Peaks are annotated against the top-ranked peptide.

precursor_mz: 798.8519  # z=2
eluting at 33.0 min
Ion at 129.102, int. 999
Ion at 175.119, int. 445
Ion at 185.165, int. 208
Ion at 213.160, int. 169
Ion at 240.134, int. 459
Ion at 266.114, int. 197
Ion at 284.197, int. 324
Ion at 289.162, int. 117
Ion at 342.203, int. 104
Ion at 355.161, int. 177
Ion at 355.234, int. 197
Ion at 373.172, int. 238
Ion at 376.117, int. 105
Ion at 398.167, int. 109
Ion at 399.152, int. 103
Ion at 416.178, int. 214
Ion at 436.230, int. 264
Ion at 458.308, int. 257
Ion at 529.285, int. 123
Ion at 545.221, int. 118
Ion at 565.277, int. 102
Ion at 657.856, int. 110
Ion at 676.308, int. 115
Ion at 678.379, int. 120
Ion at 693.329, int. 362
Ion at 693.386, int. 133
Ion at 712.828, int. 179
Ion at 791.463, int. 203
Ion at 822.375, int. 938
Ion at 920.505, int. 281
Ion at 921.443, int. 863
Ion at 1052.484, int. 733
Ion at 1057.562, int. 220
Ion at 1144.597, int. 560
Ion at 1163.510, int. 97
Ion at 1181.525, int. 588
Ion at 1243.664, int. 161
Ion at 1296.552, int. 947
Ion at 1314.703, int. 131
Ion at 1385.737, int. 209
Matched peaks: 175.12 (y1 +R), 289.16 (y2 +N), 436.23 (y3 +F), 565.28 (y4 +E), 693.33 (y5 +Q), 822.38 (y6 +E), 921.44 (y7 +V), 1052.48 (y8 +M), 1181.53 (y9 +E), 1296.55 (y10 +D), 712.83 (y11²⁺ +K), 416.18 (b3 +(carb)-EKD), 545.22 (b4 +E), 676.31 (y5-NH3), 1163.51 (y9-H2O), 398.17 (b3-H2O), 399.15 (b3-NH3), 355.16 (int. KDE-H2O), 373.17 (int. KDE), 376.12 (int. DEM)
Likeliest peptide: (carb)-EKDEMVEQEFNR
Reliability: confident, 99%
Mods: carbamylation on the N-terminus | Chemical formula: C65H101N19O26S | Precursor mass error: +0.4 ppm | Intensity explained: 57% | Cleavages seen: 11 of 11 | Source protein: Lysine-specific histone demethylase 1A (KDM1A, O60341) | Residues: 373-384 | Taxon: Homo sapiens

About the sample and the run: Sample organism: Homo sapiens. Recorded for this sample: clinical group: histologically normal; time: adult; material: monocytes; extract: basic reversed-phase peptide fractionation; method: basic reversed-phase fractionation, LTQ Orbitrap Elite; fraction: 05. The proteins underwent trypsin digestion. Fragmentation used: HCD.